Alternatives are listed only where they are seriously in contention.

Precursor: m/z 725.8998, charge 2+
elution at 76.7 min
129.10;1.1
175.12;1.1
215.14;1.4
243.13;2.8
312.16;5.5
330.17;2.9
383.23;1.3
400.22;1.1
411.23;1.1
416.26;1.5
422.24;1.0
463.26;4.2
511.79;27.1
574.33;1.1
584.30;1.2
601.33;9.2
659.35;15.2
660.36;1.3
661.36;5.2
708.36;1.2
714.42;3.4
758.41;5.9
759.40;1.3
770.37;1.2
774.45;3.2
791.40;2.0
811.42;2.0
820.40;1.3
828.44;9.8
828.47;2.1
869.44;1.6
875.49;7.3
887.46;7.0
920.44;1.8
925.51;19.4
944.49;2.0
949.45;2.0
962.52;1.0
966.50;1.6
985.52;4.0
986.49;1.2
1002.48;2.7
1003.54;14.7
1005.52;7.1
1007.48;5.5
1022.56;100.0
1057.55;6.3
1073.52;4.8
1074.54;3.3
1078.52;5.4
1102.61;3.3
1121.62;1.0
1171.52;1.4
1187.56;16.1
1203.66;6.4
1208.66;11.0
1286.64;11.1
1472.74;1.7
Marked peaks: y9 1022.56, y9++ 511.79, y8 925.51, y11 1208.66, y5 601.33, b3-H2O 312.16, y8++ 463.26, y6 714.42, b3 330.17, b2 243.13, y7-NH3 811.42, a2 215.14, b4-H2O 411.23, y1 175.12, internal-PPNL 422.24
Top candidate: LESVPPNLPESLR
Probability correct: 99%
Other candidates: nothing close
Chemical formula: C64H107N17O21; Calculated monoisotopic mass: 1449.7827 Da; Precursor mass error: +1.6 ppm; Matched intensity: 52%; Protein's organism: Mus musculus; Neutral mass: 1449.785 Da

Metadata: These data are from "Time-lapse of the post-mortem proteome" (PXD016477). Sampled organism(s): Mus musculus. Dentaries cleaned, crushed, HCl-demineralised; pellet resuspended in ammonium bicarbonate/DTT/urea, trypsin digested; nano-LC C18 120 min gradient on Q Exactive, DDA top-10, label-free spectral counting. Conditions of this sample: strain: CBB6F1; material: mandible (dentary); genotype: wild type; treatment: post-mortem at 21 °C; time: 24 h post-mortem. The proteins were cleaved with trypsin. Spectra were acquired on Q Exactive.